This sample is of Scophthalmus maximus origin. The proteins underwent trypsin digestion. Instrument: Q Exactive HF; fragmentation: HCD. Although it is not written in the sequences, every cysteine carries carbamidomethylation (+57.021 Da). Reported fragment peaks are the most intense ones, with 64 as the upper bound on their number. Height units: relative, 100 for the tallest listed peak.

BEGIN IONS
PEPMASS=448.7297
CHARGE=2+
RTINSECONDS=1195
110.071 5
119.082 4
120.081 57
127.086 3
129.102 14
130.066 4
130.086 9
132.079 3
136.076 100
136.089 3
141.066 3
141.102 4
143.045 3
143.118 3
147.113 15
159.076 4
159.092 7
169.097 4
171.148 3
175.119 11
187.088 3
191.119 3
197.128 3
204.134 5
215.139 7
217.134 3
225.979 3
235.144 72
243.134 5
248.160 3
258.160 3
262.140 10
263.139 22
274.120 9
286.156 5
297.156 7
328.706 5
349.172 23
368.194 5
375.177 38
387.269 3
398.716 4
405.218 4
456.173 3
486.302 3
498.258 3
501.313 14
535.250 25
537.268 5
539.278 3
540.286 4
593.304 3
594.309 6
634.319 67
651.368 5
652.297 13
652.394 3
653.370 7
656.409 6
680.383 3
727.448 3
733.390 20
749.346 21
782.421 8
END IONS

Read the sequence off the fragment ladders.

Since the precursor at m/z 448.7297 has charge 2+, its neutral mass is 895.445 Da.

Reading the y ions from the C-terminus, with water plus a proton (19.018) as the start:
y1 147.113: +128.095 = K
y2 262.140: +115.027 = D
y3 349.172: +87.032 = S
y4 535.250: +186.078 = W
y5 634.319: +99.069 = V
y6 733.390: +99.071 = V
Subtract the last y ion from the whole peptide (MH+): 163.06 = Y

matched_peptide = YVVWSDK; calculated_mass = 895.444 Da.

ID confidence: 0.99
Fragment assignments: [(129.102, "y1-H2O"), (130.086, "y1-NH3"), (136.076, "Imm-Y"), (147.113, "y1"), (159.092, "Imm-W"), (235.144, "a2"), (258.160, "internal-VW-CO"), (262.140, "y2"), (263.139, "b2"), (274.120, "internal-WS"), (286.156, "internal-VW"), (349.172, "y3"), (535.250, "y4"), (634.319, "y5"), (733.390, "y6")]